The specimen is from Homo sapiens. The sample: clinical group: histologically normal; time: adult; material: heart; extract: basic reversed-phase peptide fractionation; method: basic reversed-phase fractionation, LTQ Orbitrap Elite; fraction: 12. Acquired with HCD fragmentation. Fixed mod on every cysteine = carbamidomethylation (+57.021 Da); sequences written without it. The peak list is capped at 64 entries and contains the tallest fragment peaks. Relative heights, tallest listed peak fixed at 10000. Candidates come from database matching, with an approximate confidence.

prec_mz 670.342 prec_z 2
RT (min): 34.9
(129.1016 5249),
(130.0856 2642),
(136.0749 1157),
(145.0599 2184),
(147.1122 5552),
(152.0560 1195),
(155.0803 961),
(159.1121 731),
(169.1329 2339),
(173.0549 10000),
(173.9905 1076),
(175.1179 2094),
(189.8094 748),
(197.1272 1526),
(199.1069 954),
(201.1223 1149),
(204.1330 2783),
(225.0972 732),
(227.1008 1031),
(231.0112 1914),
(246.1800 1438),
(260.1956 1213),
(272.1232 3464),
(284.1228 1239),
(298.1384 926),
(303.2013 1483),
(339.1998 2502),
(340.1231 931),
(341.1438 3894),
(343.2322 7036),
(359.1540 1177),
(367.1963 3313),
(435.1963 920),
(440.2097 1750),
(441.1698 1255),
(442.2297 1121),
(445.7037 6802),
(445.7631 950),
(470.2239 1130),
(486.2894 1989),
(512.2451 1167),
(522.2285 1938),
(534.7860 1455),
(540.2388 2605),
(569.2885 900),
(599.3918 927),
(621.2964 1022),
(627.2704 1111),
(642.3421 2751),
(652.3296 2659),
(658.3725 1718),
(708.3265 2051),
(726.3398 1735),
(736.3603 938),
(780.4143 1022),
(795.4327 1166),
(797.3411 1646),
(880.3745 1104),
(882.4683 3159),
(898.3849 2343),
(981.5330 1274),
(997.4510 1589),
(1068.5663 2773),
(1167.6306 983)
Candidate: (carb)-EVSVSHDTVPVK
Assignment confidence: high, 90%
PTMs: carbamylation on the N-terminus
Elemental formula: C57H94N16O21
Calculated mass: 1338.6779 Da
Share of listed intensity explained: 55%
Backbone bonds with an ion: 11 of 11
Source protein: Titin (TTN, Q8WZ42)
Taxon: Homo sapiens
Neutral mass: 1338.669 Da
Residues whose order the peaks leave open: none
Labelled peaks:
mz,ion
147.11,y1+
246.18,y2+
343.23,y3+
658.37,y6+
795.43,y7+
882.47,y8+
981.53,y9+
1068.57,y10+
534.79,y10++
1167.63,y11+
173.05,b1+
272.12,b2+
359.15,b3+
797.34,b7+
898.38,b8+
997.45,b9+
129.10,y1-H2O+
130.09,y1-NH3+
341.14,b3-H2O+
440.21,b4-H2O+
880.37,b8-H2O+
145.06,a1+
169.13,internal-VP-CO
197.13,internal-VP
201.12,internal-TV
225.10,internal-SH
340.12,internal-SHD
441.17,internal-SHDT